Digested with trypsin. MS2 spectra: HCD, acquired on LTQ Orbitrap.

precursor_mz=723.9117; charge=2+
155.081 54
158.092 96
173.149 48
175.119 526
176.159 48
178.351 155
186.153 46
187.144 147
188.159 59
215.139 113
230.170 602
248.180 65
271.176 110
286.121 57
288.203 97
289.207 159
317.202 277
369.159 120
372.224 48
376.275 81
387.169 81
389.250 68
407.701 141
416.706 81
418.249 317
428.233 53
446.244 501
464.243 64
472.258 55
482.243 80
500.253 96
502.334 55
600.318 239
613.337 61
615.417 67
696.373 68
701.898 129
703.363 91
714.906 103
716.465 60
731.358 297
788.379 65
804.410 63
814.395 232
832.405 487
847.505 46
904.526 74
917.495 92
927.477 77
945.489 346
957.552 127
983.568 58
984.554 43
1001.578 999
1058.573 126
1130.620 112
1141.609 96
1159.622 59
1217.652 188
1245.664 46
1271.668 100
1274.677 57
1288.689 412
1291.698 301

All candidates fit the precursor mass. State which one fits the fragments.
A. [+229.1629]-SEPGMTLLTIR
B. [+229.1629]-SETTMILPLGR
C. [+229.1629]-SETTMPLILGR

Candidate A. How many b and y ions does each candidate match? 18 for A, 5 for B and 5 for C.

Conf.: confident
Ions assigned: 155.081 [int PG], 158.092 [y1-NH3], 175.119 [y1], 187.144 [int TL-CO], 215.139 [int TL], 230.170 [cleaved tag], 271.176 [y2-NH3], 286.121 [int PGM], 288.203 [y2], 289.207 [a1], 317.202 [b1], 372.224 [y3-NH3], 387.169 [int PGMT], 389.250 [y3], 418.249 [a2], 428.233 [b2-H2O], 446.244 [b2], 500.253 [int PGMTL], 502.334 [y4], 600.318 [b4], 613.337 [int PGMTLL], 615.417 [y5], 703.363 [a5], 714.906 [prec-H2O 2+], 716.465 [y6], 731.358 [b5], 804.410 [a6], 814.395 [b6-H2O], 832.405 [b6], 847.505 [y7], 904.526 [y8], 917.495 [a7], 927.477 [b7-H2O], 945.489 [b7], 983.568 [y9-H2O], 984.554 [y9-NH3], 1001.578 [y9], 1058.573 [b8], 1130.620 [y10], 1141.609 [b9-H2O], 1159.622 [b9]